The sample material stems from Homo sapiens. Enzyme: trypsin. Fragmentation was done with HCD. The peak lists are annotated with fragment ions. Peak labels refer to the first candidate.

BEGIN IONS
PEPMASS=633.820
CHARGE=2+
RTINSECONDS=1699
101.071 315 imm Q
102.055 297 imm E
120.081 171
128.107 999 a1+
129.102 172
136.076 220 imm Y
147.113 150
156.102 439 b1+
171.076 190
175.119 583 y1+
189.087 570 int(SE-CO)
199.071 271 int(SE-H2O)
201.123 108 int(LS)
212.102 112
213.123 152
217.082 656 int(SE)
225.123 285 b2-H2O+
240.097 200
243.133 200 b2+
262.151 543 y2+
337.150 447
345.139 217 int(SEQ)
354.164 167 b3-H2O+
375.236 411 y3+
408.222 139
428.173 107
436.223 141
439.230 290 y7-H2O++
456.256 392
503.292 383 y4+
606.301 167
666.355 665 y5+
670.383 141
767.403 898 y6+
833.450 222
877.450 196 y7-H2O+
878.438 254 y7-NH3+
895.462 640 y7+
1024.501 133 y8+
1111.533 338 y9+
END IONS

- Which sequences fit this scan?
  [Acetyl]-ISEQTYQLSR
How sure: 99%
Lower-ranked matches: none found

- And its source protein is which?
  Syntaxin-binding protein 1 (STXBP1, P61764), residues 468 to 477.

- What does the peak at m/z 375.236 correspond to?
  Assignment for m/z 375.236: y3+, i.e. the last 3 residues (LSR), charge 1+.